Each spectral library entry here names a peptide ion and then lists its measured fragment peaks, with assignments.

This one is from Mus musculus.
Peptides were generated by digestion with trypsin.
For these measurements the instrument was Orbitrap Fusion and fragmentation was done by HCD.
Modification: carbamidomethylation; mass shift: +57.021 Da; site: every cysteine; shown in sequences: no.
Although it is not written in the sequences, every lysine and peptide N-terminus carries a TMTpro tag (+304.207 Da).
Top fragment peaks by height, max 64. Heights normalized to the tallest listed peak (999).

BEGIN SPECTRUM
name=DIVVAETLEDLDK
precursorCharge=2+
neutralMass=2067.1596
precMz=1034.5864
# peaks
103.608/60
105.775/62
106.687/75
107.601/68
108.093/62
109.125/66
109.888/60
125.317/80
138.055/159
139.257/86
142.904/98
149.377/79
169.471/132
173.494/382
173.503/999
175.119/165
188.515/95
190.053/121
212.964/108
230.171/354
246.674/105
248.241/96
298.313/128
305.215/296 intact tag
376.252/160
420.243/454 b1
434.123/119
451.322/764 y1
459.368/111
477.290/223
477.324/179
515.822/113
533.328/394 b2
619.532/115
632.396/462 b3
655.900/191
679.434/206 y3
700.372/116
731.466/308 b4
764.379/202
802.505/176 b5
806.446/124
807.959/130
914.491/126
923.504/147 y5
931.540/207 b6
1001.514/135
1337.718/334 y9
1389.751/172 b10
1909.033/159
END SPECTRUM
Confidence in the match: 99%

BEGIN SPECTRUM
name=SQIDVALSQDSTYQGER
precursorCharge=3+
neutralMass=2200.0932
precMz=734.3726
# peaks
101.071/39 immonium Q
105.183/28
108.870/33
115.813/27
122.498/29
136.076/85 immonium Y
137.504/39
137.828/35
145.189/38
147.265/37
156.767/48
158.291/43
161.974/37
173.501/848
175.119/126 y1
188.930/37
229.118/60 internal ID
259.795/62
278.809/44
317.200/80
331.125/56 internal SQD
339.129/47
361.184/96 y3
363.740/43
374.714/273
392.247/56 b1
403.479/42
409.087/42
410.252/45
424.248/123
451.321/57
459.765/77
476.287/51
476.343/51
476.385/53
476.426/64
476.462/59
483.406/48
489.242/86 y4
520.307/392 b2
548.375/127
633.393/122 b3
652.304/65 y5
747.420/49
748.418/999 b4
753.355/91 y6
840.385/269 y7
847.487/188 b5
848.281/50
881.714/51
918.525/432 b6
955.415/306 y8
1031.604/62 b7
1032.608/68 b7+i
1083.476/129 y9
1170.509/259 y10
1283.597/114 y11
1284.624/57
1419.677/54
1802.974/59
END SPECTRUM
Confidence in the match: 99%

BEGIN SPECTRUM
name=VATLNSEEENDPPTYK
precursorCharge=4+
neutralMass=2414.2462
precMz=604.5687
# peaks
102.055/165 immonium E
110.071/162
120.081/451
136.076/340 immonium Y
171.113/88 internal PT-CO
173.495/220
173.504/202
175.119/139
184.072/93 internal NS-H2O
189.088/82 internal SE-CO
199.108/112 internal PT
202.083/115 internal NS
217.083/111 internal SE
230.078/106 internal ND
230.171/117
235.108/80
241.083/163 internal EE-H2O
259.094/95 internal EE
263.103/149
276.168/165
278.151/96
303.202/128
305.216/246 intact tag
322.228/86
351.729/109
376.289/90 a1
388.290/147
404.284/478 b1
406.747/137 y4^2
436.764/94
442.277/121
446.268/604 y5-H2O^2
450.316/85
451.322/999 y1
455.274/832 y5^2
460.921/107
475.322/651 b2
503.935/142
522.360/183
548.377/117 a3
558.359/467 b3-H2O
574.391/127
575.367/92
576.370/947 b3
614.386/478 y2
671.445/109 b4-H2O
685.421/190
689.454/459 b4
697.422/81 y3-H2O
715.434/300 y3
723.380/80
725.418/315
728.396/266
759.473/86
794.478/161 y4-H2O
803.498/222 b5
812.487/431 y4
891.528/196 y5-H2O
909.538/325 y5
929.486/112
1014.571/81
1019.572/106 b7
1028.543/113
1141.626/106
END SPECTRUM
Confidence in the match: 99%

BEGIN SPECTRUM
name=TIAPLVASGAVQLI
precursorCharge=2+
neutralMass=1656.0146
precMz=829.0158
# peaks
120.081/78
136.076/124
171.113/35
173.502/365
183.149/39
197.129/57
198.088/57 internal ASG-H2O
211.144/55
214.155/81
216.098/136 internal ASG
224.139/51
227.103/41
228.135/215 internal GAV
230.170/43
240.134/37
242.150/55
245.186/57 y2
261.123/42
287.137/55 internal ASGA
299.171/49 internal AVQ
305.215/50 intact tag
310.213/77 internal PLV
315.166/46 internal VASG
344.164/59
344.222/588
355.235/105 y3-H2O
381.249/58 internal APLV
386.768/58
390.166/36
400.765/498
406.263/109 b1
420.244/35
436.301/49
443.232/46
450.264/44
450.299/999
451.321/114
485.818/449
491.352/39 a2
519.347/216 b2
520.329/113
520.830/130
529.335/50
533.327/38
548.839/157
549.341/222
562.389/38 a3
590.385/806 b3
593.361/48
646.410/190
723.309/38
729.357/84
772.525/56 a5
800.438/53
800.522/826 b5
872.507/79
872.597/36
899.590/333 b6
970.628/144 b7
979.470/38
1035.570/60
1114.678/39 b9
1185.723/88 b10
1284.787/45 b11
END SPECTRUM
Confidence in the match: 99%

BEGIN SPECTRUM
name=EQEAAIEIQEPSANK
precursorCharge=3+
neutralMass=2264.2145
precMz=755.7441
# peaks
101.071/147 immonium Q
102.055/147 immonium E
110.072/263
120.081/122
136.076/135
173.498/856
175.120/175
185.092/136
217.134/106
226.119/164
230.171/195
243.135/124
258.110/141
290.660/100
305.216/541 intact tag
323.226/187
346.184/171
378.270/115
381.703/238
388.290/426
410.748/296 y5^2
417.222/186
434.259/109 b1
450.726/132
451.322/999 y1
452.251/135
476.855/100
476.899/102
497.281/112
508.347/139
522.356/145
564.281/217
565.365/188 y2
572.267/365
621.433/104
621.672/100
636.402/273 y3
663.405/147
688.707/110
691.361/116 b3
708.461/127
713.895/105
714.394/109
723.435/258 y4
734.083/192
758.407/167
762.401/237 b4
800.371/106
805.435/125 a5
820.488/681 y5
832.422/146
833.436/765 b5
845.521/133
852.413/120
907.454/173
908.464/210
909.454/102
946.520/250 b6
1020.539/179
1023.558/106
1032.563/102
1047.571/99 a7
1055.048/126
1075.565/539 b7
END SPECTRUM
Confidence in the match: 99%

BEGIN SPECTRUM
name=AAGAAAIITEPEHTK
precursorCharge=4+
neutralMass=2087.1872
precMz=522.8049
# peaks
110.071/177 immonium H
157.134/90 internal AI-CO
173.499/162
185.129/51 internal AI
187.144/39 internal IT-CO
197.129/75 internal IT-H2O
199.108/55 internal EP-CO
199.181/104 internal II-CO
203.103/44 internal TE-CO
215.140/49 internal IT
227.103/83 internal EP
227.176/45 internal II
230.170/45
231.098/50 internal TE
239.114/34 internal HT
267.109/46 internal EH
288.178/152
305.215/84 intact tag
323.697/227
326.172/43
336.167/29
336.213/307 y3-H2O^2
345.218/475 y3^2
348.258/35 a1
359.215/57
364.162/84 internal PEH
376.253/107 b1
388.290/29
391.729/36
400.734/86 y4-H2O^2
409.740/61 y4^2
414.732/88
440.254/55
447.290/108 b2
449.261/310 y5-H2O^2
451.321/330 y1
457.765/35
458.266/839 y5^2
504.312/494 b3
504.777/57
513.782/167 y6-H2O^2
534.360/33 y2-H2O
547.354/120 a4
551.365/33
552.370/486 y2
564.306/54 y7-H2O^2
573.312/269 y7^2
574.347/52
575.349/999 b4
618.391/75 a5
620.848/56 y8-H2O^2
629.854/297 y8^2
645.384/67
646.386/843 b5
671.417/34 y3-H2O
686.396/60 y9^2
689.429/272 y3
716.423/49
717.423/868 b6
760.409/32
818.471/67 y4
830.508/142 b7
897.511/30 y5-H2O
915.525/245 y5
END SPECTRUM
Confidence in the match: 99%